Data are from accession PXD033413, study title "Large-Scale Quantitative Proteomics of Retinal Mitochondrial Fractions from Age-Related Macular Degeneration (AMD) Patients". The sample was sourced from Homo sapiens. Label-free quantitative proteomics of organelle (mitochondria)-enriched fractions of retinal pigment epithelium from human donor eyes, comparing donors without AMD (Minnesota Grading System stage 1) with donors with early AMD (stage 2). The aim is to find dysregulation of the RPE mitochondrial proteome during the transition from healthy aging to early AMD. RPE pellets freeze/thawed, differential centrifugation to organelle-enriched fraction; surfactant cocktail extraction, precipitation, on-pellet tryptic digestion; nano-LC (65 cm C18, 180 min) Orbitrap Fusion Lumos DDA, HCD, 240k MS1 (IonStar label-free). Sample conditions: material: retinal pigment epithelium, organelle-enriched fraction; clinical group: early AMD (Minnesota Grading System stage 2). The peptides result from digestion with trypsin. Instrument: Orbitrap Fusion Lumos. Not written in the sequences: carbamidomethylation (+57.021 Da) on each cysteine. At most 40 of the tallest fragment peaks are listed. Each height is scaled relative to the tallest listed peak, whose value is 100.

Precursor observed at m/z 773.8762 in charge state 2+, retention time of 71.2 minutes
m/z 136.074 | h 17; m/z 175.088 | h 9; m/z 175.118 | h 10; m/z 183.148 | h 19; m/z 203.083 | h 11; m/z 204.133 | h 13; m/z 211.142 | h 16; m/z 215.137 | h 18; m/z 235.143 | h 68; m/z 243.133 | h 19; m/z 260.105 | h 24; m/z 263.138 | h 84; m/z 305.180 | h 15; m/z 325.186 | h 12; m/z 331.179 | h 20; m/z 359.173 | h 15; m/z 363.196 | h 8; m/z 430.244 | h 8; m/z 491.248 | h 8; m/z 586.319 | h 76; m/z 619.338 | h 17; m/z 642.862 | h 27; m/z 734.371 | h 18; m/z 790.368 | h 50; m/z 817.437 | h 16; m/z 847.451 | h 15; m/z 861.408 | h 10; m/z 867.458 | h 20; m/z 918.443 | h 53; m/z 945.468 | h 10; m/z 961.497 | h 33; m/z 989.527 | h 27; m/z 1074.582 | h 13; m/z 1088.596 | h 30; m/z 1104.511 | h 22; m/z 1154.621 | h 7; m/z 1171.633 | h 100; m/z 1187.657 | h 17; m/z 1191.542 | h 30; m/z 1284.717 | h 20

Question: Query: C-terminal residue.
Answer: The residue is arginine (R).

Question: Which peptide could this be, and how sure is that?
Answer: ELISWGAPGSADSTR
Estimated probability: 0.99
Runners-up: none

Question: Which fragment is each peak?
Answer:
175.118  y1
215.137  a2
243.133  b2
363.196  y3
790.368  y8
861.408  y9
918.443  y10
1104.511  y11
1191.542  y12
Probable co-eluting peptide: YVLPLNIDKADTGK (2+, m/z 773.93): y2 204.133, b2 263.138, y3 305.180, y5 491.248, y6 619.338, y7 734.371, y8 847.451, y9 961.497, y10 1074.582, y11 1171.633, y12 1284.717